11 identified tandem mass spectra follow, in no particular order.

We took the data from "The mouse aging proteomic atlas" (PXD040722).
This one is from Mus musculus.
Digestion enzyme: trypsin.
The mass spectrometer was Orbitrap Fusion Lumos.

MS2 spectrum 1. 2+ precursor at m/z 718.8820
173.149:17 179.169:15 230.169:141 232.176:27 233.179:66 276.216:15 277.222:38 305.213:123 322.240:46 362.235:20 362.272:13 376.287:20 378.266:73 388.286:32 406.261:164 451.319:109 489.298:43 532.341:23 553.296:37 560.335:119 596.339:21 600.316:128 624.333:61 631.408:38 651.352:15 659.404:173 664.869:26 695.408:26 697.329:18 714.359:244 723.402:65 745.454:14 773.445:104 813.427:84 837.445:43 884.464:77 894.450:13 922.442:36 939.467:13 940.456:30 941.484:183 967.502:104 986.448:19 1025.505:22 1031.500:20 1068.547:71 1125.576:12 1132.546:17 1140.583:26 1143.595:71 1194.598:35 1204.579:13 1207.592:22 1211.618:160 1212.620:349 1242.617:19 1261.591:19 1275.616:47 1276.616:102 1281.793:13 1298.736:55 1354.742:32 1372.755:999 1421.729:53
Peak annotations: y1 451.319, y2 600.316, y3 714.359, y4 813.427, y5 884.464, y6 1031.500, b1 406.261, b2 553.296, b3 624.333, b4 723.402, b5 837.445, b6 986.448, y3-NH3 697.329, y6-CH4SO 967.502, b2-CH4SO 489.298, b3-CH4SO 560.335, b4-CH4SO 659.404, b5-CH4SO 773.445, b6-CH4SO 922.442, a1 378.266, a3 596.339, a4 695.408, intact tag 305.213
Rank 1: [+304.2071]-TM[+15.9949]AVNC[+45.9877]K[+304.2071] - 0.90
Protein match: Titin (Ttn, A2ASS6)

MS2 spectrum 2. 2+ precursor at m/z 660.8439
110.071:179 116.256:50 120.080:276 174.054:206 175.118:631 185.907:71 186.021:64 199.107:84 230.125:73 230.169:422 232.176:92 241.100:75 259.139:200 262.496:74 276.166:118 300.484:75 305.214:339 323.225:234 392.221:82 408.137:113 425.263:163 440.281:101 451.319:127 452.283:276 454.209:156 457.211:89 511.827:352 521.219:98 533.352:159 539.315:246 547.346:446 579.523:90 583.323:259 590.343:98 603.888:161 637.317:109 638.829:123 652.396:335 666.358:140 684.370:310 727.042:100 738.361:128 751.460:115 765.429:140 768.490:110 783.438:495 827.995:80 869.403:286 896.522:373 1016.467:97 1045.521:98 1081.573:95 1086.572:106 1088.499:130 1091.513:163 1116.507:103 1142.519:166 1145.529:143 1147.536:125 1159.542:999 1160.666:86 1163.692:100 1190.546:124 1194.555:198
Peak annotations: y1 175.118, y2 276.166, y5 637.317, y6 738.361, y7 869.403, b1 452.283, b2 583.323, b3 684.370, b4 783.438, b5 896.522, b6 1045.521, y2-NH3 259.139, y3-NH3 408.137, y4-NH3 521.219, b3-H2O 666.358, b4-H2O 765.429, immonium F 120.080, intact tag 305.214
Rank 1: [+304.2071]-FMTVLC[+45.9877]TR - 0.90
Protein match: Annexin A6 (Anxa6, P14824)

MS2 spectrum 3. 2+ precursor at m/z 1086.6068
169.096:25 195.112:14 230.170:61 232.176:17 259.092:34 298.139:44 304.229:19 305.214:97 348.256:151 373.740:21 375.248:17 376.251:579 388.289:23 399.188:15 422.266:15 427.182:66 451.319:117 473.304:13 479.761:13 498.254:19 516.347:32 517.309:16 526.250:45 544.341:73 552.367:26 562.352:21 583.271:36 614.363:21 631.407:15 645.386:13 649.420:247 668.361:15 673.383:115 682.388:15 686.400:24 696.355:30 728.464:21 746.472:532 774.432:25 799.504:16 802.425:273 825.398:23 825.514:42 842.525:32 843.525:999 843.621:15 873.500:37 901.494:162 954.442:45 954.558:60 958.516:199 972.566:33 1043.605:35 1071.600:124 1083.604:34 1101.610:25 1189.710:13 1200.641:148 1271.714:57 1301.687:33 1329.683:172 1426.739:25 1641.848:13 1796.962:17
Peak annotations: y1 451.319, y2 552.367, y3 649.420, y4 746.472, y5 843.525, y6 972.566, y7 1101.610, y9 1271.714, y14 1796.962, b1 376.251, b2 473.304, b3 544.341, b4 673.383, b5 802.425, b6 901.494, b7 958.516, b8 1071.600, b9 1200.641, b10 1329.683, b11 1426.739, y3-H2O 631.407, y4-H2O 728.464, y5-H2O 825.514, y6-H2O 954.558, y7-H2O 1083.604, a1 348.256, a3 516.347, a4 645.386, a5 774.432, a6 873.500, a8 1043.605, a10 1301.687, internal-PA 169.096, internal-PP 195.112, internal-EE 259.092, internal-PAE 298.139, internal-PAEE 427.182, internal-PAEEV 526.250, internal-PAEEVG 583.271, intact tag 305.214
Rank 1: [+304.2071]-APAEEVGIEEPPPTK[+304.2071] - 0.99
Chemical formula: C85[13C]14H160N18[15N]4O31
Theoretical neutral mass: 2171.1971 Da
Protein match: Titin (Ttn, A2ASS6)

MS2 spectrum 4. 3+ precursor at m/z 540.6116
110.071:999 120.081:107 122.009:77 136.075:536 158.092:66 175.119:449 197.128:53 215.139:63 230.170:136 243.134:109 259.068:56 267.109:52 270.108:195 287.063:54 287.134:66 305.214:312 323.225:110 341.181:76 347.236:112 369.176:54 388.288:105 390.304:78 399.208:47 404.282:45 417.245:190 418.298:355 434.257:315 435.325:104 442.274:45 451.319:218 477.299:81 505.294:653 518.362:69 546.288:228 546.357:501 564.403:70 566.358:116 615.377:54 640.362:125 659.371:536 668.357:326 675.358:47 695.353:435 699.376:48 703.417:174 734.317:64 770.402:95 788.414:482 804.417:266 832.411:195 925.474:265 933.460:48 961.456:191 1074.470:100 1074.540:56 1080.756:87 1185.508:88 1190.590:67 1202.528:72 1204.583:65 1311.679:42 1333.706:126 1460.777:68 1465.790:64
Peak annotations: y1 175.119, y3 417.245, y4 546.288, y5 659.371, y6 788.414, y7 925.474, y8 1074.470, y9 1202.528, b1 418.298, b2 546.357, b3 695.353, b4 832.411, b5 961.456, b6 1074.540, y1-NH3 158.092, y2-NH3 287.134, y6-H2O 770.402, y9-NH3 1185.508, a1 390.304, a2 518.362, a4 804.417, a5 933.460, internal-EI-CO 215.139, internal-EI 243.134, internal-C[+45.9877]H-CO 259.068, internal-HE 267.109, internal-C[+45.9877]H 287.063, immonium H 110.071, intact tag 305.214
Rank 1: [+304.2071]-LQC[+45.9877]HEIELER - 0.90
Protein match: Rho GTPase-activating protein 42 (Arhgap42, B2RQE8)

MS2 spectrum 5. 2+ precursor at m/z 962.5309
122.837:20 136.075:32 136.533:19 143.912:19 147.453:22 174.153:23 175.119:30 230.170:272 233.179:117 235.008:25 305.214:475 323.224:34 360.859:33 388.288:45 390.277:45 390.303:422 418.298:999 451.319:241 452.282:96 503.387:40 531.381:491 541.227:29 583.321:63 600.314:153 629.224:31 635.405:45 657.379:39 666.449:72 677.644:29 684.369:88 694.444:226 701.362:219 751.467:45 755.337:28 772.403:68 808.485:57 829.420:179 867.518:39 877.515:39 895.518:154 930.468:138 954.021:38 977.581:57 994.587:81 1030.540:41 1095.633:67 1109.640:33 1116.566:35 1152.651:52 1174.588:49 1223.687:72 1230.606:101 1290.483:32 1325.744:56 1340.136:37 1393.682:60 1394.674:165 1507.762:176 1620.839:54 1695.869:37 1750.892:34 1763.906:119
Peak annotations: y1 451.319, y2 600.314, y3 701.362, y4 772.403, y5 829.420, y6 930.468, y8 1116.566, y10 1230.606, y11 1393.682, b1 418.298, b2 531.381, b3 694.444, b4 751.467, b5 808.485, b6 895.518, b7 994.587, b8 1095.633, b9 1152.651, b10 1223.687, b6-H2O 877.515, a1 390.303, a2 503.387, a3 666.449, a6 867.518, parent-NH3^2+ 954.021, immonium Y 136.075, intact tag 305.214
Rank 1: [+304.2071]-IIYGGSVTGATC[+45.9877]K[+304.2071] - 0.90
Protein match: Triosephosphate isomerase (Tpi1, P17751)

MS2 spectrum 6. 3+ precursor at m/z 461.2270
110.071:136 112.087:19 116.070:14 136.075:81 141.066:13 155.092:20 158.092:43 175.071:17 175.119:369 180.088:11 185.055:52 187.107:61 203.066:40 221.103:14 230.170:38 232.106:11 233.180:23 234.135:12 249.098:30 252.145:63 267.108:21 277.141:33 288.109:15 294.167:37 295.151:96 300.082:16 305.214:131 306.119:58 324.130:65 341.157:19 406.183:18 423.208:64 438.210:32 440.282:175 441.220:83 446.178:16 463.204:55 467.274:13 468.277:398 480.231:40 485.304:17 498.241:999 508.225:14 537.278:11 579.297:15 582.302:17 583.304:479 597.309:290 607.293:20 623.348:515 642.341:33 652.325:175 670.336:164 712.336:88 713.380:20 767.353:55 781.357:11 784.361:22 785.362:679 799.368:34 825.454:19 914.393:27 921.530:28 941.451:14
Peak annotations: y1 175.119, y3 441.220, y4 498.241, y5 597.309, y6 712.336, y7 799.368, y8 914.393, b1 468.277, b2 583.304, b3 670.336, b4 785.362, b6 941.451, y1-NH3 158.092, y2-H2O 294.167, y2-NH3 295.151, y3-H2O 423.208, y4-H2O 480.231, y5-H2O 579.297, y7-H2O 781.357, b3-H2O 652.325, b4-H2O 767.353, a1 440.282, a3 642.341, internal-DS-CO 175.071, internal-DS-H2O 185.055, internal-DS 203.066, internal-EH-H2O 249.098, internal-EH 267.108, internal-GEH-H2O 306.119, internal-GEH 324.130, immonium H 110.071, immonium R-NH3 112.087, immonium Y 136.075, intact tag 305.214
Rank 1: [+304.2071]-YDSDVGEHR - 0.99
Chemical formula: C52[13C]7H89N15[15N]2O21
Theoretical neutral mass: 1380.6594 Da

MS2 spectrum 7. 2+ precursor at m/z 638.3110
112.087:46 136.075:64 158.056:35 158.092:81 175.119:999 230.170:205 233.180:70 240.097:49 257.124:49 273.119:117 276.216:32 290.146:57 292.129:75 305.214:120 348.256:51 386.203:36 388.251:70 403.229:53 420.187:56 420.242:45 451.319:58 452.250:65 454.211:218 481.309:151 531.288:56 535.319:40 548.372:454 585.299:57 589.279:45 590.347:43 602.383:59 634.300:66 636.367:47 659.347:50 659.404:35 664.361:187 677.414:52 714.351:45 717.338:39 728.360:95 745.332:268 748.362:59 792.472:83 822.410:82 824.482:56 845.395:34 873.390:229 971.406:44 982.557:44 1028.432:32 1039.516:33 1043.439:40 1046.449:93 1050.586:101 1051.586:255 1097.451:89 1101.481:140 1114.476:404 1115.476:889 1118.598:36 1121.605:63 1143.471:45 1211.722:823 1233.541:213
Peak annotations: y1 175.119, y2 290.146, y3 403.229, y4 531.288, y5 659.347, y6 822.410, b1 454.211, b3 745.332, b4 873.390, y1-NH3 158.092, y2-NH3 273.119, y3-NH3 386.203, a2 589.279, a3 717.338, a4 845.395, internal-YQQ 420.187, immonium R-NH3 112.087, immonium Y 136.075, intact tag 305.214
Rank 1: [+304.2071]-C[+45.9877]YQQIDR - 0.90
Protein match: BCL2/adenovirus E1B 19 kDa protein-interacting protein 2 (Bnip2, O54940)

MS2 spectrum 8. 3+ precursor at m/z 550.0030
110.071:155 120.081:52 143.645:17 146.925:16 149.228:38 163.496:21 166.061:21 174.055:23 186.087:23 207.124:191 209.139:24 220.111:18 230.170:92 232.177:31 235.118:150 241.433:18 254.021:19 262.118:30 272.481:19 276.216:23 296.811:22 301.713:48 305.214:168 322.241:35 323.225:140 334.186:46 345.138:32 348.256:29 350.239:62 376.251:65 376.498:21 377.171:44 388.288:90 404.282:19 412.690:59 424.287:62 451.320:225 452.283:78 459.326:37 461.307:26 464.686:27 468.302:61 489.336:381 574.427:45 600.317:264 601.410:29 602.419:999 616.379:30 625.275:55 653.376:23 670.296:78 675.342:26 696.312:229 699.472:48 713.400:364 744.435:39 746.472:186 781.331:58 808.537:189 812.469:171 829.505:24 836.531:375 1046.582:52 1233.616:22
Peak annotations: y1 451.320, y2 600.317, y3 713.400, y4 812.469, y6 1046.582, b1 376.251, b2 489.336, b3 602.419, b4 699.472, b5 836.531, b6^2+ 468.302, a1 348.256, a3 574.427, a5 808.537, internal-PH-CO 207.124, internal-PH 235.118, internal-PHV 334.186, immonium H 110.071, intact tag 305.214
Rank 1: [+304.2071]-ALLPHVLC[+45.9877]K[+304.2071] - 0.90
Protein match: Heterogeneous nuclear ribonucleoprotein U-like protein 2 (Hnrnpul2, Q00PI9)

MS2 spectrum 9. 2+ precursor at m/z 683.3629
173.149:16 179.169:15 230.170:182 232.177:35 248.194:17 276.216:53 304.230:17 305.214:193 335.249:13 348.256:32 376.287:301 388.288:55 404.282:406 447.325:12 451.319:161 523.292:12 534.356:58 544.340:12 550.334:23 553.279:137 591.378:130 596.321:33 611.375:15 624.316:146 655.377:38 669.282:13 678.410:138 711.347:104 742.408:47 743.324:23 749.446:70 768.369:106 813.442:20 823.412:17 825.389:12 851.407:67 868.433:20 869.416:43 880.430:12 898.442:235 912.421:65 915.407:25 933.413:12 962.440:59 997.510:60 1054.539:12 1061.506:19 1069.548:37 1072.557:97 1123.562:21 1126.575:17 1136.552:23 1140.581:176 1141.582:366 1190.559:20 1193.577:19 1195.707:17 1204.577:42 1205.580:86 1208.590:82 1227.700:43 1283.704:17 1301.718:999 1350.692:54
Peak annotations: y1 451.319, y3 655.377, y4 742.408, y5 813.442, y6 962.440, b1 404.282, b2 553.279, b3 624.316, b4 711.347, b5 768.369, b6 915.407, y2-CH4SO 534.356, y3-CH4SO 591.378, y4-CH4SO 678.410, y5-CH4SO 749.446, y6-CH4SO 898.442, b6-CH4SO 851.407, a1 376.287, a3 596.321, intact tag 305.214
Rank 1: [+304.2071]-VC[+45.9877]ASGM[+15.9949]K[+304.2071] - 0.90
Protein match: Acetyl-CoA acetyltransferase, mitochondrial (Acat1, Q8QZT1)

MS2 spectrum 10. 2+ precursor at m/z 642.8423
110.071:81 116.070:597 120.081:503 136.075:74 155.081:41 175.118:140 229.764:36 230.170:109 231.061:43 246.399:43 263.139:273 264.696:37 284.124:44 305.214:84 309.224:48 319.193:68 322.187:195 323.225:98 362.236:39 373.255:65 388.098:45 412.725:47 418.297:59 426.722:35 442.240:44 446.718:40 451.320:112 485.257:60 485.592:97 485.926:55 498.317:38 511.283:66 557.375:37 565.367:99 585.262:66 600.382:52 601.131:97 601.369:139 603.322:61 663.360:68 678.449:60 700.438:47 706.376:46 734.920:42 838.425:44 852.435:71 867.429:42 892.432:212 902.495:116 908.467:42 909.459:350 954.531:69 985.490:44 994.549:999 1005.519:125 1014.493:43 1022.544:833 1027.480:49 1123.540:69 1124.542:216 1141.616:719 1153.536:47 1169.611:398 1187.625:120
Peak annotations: y1 116.070, y2 263.139, b4 852.435, b4^2+ 426.722, b5 909.459, b6 1022.544, b7 1169.611, b2-NH3 557.375, b5-NH3 892.432, b5-NH3^2+ 446.718, b6-NH3 1005.519, a6 994.549, a7 1141.616, immonium F 120.081, intact tag 305.214
Rank 1: [+304.2071]-RIC[+45.9877]EGLFP - 0.90
Protein match: Phosphomannomutase 2 (Pmm2, Q9Z2M7)

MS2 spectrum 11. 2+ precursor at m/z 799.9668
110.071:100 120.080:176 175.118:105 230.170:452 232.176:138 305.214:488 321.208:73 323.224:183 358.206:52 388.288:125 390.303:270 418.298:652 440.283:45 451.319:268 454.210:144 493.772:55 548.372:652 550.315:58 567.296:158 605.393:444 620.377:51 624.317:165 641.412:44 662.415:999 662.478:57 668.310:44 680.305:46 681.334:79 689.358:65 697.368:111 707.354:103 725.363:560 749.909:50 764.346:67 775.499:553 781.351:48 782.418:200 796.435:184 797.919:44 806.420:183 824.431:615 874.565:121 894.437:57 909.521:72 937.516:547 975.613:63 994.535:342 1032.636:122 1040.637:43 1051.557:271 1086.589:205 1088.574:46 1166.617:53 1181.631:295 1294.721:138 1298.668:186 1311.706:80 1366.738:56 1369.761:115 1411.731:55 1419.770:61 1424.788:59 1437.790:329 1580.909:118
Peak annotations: y1 451.319, y2 548.372, y3 605.393, y4 662.415, y5 775.499, y6 874.565, y7 975.613, y8 1032.636, y9 1181.631, b1 418.298, b2 567.296, b3 624.317, b4 725.363, b5 824.431, b6 937.516, b7 994.535, b8 1051.557, b4-H2O 707.354, b5-H2O 806.420, a1 390.303, a4 697.368, a5 796.435, a6 909.521, intact tag 305.214
Rank 1: [+304.2071]-LC[+45.9877]GTVLGGPK[+304.2071] - 0.90
Protein match: Cathepsin B (Ctsb, P10605)